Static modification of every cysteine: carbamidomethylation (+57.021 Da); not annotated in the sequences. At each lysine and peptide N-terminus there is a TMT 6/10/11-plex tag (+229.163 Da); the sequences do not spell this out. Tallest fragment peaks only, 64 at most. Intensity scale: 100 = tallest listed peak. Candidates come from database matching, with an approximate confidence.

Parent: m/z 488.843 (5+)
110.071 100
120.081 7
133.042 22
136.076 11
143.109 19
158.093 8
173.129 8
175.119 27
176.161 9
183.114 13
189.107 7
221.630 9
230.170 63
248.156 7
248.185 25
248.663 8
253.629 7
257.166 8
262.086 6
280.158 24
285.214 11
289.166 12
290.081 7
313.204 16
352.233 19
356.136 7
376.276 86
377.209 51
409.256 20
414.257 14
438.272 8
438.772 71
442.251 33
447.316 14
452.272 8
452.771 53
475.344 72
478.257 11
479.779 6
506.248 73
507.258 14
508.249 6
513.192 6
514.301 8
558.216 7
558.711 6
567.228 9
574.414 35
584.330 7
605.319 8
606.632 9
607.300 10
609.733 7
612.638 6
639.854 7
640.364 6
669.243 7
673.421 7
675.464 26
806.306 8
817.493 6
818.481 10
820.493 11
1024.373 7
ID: M[Oxidation]EVCENHQHW[Dioxidation]HTVVK [0.85]
Chemical formula: C99[13C]8H164N28[15N]2O31S2 | Calculated monoisotopic mass: 2439.1829 Da | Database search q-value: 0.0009 | Source protein: Amyloid beta precursor like protein 2 (APLP2, Q06481) | Protein positions: 157-171 | Organism: Homo sapiens | Residues whose order the peaks leave open: C4-N6, H7-Q8, H9-H11
Peak labels:
110.071,Imm-H
376.276,y1
506.248,b2
475.344,y2
230.170,cleaved tag
377.209,b1
574.414,y3
442.251,b2-CH4SO
675.464,y4
133.042,Imm-C(cam)
478.257,y9^3
605.319,b3
639.854,y8-NH3^2
584.330,y7^2
612.638,y12^3

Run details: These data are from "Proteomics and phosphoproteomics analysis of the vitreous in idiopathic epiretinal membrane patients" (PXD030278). Source organism: Homo sapiens. Sample details: material: vitreous humor. The digest was prepared with trypsin. Fragmentation by HCD; spectra measured on Orbitrap Exploris 480.